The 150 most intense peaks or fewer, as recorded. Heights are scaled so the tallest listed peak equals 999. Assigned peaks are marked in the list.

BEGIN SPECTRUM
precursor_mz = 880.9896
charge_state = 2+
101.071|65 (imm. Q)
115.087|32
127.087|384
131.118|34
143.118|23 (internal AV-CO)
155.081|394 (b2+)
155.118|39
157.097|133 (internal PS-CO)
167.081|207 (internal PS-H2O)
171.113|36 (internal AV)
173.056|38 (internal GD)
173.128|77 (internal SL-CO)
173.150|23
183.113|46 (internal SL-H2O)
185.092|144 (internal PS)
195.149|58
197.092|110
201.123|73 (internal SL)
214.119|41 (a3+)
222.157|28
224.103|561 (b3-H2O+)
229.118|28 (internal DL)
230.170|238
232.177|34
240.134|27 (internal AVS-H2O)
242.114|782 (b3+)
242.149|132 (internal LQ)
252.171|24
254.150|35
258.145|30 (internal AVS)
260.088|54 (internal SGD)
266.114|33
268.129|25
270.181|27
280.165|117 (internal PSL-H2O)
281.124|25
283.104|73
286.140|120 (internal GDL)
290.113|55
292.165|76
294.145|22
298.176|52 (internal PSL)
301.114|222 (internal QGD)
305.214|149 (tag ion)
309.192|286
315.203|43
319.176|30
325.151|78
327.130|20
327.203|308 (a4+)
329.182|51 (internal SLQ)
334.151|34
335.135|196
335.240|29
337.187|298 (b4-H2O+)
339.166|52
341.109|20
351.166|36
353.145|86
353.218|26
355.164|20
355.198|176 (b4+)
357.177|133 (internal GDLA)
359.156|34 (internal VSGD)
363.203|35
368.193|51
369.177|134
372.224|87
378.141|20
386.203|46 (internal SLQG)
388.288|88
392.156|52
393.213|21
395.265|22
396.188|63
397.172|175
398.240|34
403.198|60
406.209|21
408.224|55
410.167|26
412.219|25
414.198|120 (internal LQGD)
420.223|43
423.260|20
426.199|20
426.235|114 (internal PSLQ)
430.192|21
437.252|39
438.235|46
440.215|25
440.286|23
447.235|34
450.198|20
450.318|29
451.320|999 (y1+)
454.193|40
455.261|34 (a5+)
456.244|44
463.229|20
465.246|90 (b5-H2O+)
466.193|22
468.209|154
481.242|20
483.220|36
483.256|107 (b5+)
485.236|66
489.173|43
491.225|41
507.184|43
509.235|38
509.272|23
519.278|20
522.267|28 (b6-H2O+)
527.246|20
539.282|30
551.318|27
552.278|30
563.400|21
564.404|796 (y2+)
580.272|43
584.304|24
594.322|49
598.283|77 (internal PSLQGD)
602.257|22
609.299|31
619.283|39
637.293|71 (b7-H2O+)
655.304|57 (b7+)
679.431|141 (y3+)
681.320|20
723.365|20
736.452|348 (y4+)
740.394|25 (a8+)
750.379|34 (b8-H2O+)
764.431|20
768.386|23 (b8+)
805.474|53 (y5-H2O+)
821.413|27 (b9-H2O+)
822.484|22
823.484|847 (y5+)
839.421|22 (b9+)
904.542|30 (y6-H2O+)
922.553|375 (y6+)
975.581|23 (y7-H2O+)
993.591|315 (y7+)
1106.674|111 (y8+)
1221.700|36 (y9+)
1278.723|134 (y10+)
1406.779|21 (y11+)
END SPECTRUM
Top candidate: GPSLQGDLAVSGDIK[+304.2071] - 99%
Elemental formula: C70[13C]7H130N18[15N]2O26 | Monoisotopic mass: 1759.9641 Da | Mass error: +0.3 ppm | Intensity explained: 68% | Taxon: Homo sapiens | Observed mass: 1759.965 Da

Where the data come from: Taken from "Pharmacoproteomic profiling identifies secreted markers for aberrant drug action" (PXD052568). Sample species: Homo sapiens. Conditions of this sample: strain: HepaRG. enzyme=trypsin.